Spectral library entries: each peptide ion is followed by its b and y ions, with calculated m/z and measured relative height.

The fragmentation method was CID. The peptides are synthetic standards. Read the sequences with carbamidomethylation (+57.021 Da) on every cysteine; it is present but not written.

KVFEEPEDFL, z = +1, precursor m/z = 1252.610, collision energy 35
375.2391	1% = b3
394.1973	1% = y3
504.2816	3% = b4
523.2399	1% = y4
620.2926	31% = y5
633.3243	41% = b5
730.3770	3% = b6
749.3352	5% = y6
859.4196	16% = b7
878.3778	2% = y7
974.4465	100% = b8
1025.4462	8% = y8
1121.5150	78% = b9
1124.5146	4% = y9

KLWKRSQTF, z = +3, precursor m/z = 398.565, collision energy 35
166.0863	27% = y1
214.6364	1% = b3^2
242.1863	1% = b2
267.1339	5% = y2
278.6839	1% = b4^2
356.7345	1% = b5^2
383.7140	19% = y6^2
395.1925	1% = y3
428.2656	1% = b3
464.2798	4% = b7^2
476.7536	25% = y7^2
482.2245	1% = y4
514.8036	27% = b8^2
533.2957	100% = y8^2
556.3606	1% = b4
638.3256	1% = y5
712.4617	1% = b5
766.4206	1% = y6
799.4937	1% = b6
952.4999	1% = y7

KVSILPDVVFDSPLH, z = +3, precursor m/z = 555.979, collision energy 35
156.0768	1% = y1
158.1050	1% = b3^2
227.1264	1% = y4^2
228.1707	2% = b2
269.1608	2% = y2
271.1891	1% = b5^2
315.2027	1% = b3
358.1741	37% = y6^2
366.2136	10% = y3
377.2289	2% = b7^2
407.7083	21% = y7^2
426.7631	23% = b8^2
428.2867	34% = b4
453.2456	27% = y4
457.2425	5% = y8^2
476.2973	38% = b9^2
541.3708	43% = b5
563.2824	7% = y10^2
568.2725	52% = y5
607.3450	28% = b11^2
619.8244	3% = y11^2
638.4236	1% = b6
650.8610	8% = b12^2
676.3665	1% = y12^2
699.3874	4% = b13^2
715.3409	100% = y6
719.8824	2% = y13^2
753.4505	9% = b7
755.9294	6% = b14^2
769.4167	8% = y14^2
814.4094	11% = y7
852.5189	39% = b8
913.4778	1% = y8
951.5873	29% = b9
1028.5048	1% = y9
1098.6558	1% = b10
1125.5575	1% = y10
1213.6827	1% = b11
1300.7147	1% = b12

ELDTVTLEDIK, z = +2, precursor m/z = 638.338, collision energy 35
243.1339	3% = b2
260.1969	4% = y2
309.1789	1% = y5^2
358.1609	2% = b3
375.2238	10% = y3
409.2369	1% = y7^2
459.2086	3% = b4
504.2664	22% = y4
517.2742	2% = y9^2
558.2770	12% = b5
573.8163	1% = y10^2
617.3505	19% = y5
659.3246	2% = b6
718.3981	100% = y6
772.4087	2% = b7
817.4666	20% = y7
901.4513	2% = b8
918.5142	7% = y8
1016.4783	3% = b9
1033.5411	15% = y9
1129.5623	2% = b10
1146.6252	1% = y10

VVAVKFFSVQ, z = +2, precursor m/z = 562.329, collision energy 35
199.1441	21% = b2
246.1448	4% = y2
249.1759	2% = b5^2
270.1812	13% = b3
333.1768	11% = y3
369.2496	14% = b4
378.2080	1% = y6^2
396.2444	1% = b7^2
439.7604	1% = b8^2
463.2607	9% = y8^2
480.2453	8% = y4
489.2946	1% = b9^2
497.3446	8% = b5
512.7949	3% = y9^2
627.3137	11% = y5
644.4130	6% = b6
755.4086	32% = y6
791.4814	31% = b7
854.4771	16% = y7
878.5134	7% = b8
925.5142	100% = y8
977.5818	50% = b9
1024.5826	1% = y9

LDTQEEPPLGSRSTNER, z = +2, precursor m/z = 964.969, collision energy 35
304.1616	1% = y2
330.1660	1% = b3
418.2045	1% = y3
458.2245	1% = b4
510.2651	1% = y9^2
519.2521	1% = y4
558.7914	1% = y10^2
587.2672	1% = b5
606.2842	3% = y5
607.3178	49% = y11^2
671.8391	6% = y12^2
705.8466	1% = b13^2
716.3098	1% = b6
736.3604	1% = y13^2
756.3704	1% = b14^2
762.3853	1% = y6
800.3897	1% = y14^2
813.3625	1% = b7
813.3919	1% = b15^2
849.4173	1% = y7
850.9136	100% = y15^2
877.9132	1% = b16^2
906.4388	1% = y8
908.4270	1% = y16^2
910.4153	2% = b8
1019.5228	1% = y9
1023.4993	1% = b9
1080.5208	1% = b10
1116.5756	1% = y10
1213.6284	6% = y11
1323.6539	2% = b12
1342.6710	1% = y12
1410.6859	1% = b13
1471.7135	1% = y13
1511.7336	1% = b14
1625.7766	1% = b15
1754.8191	4% = b16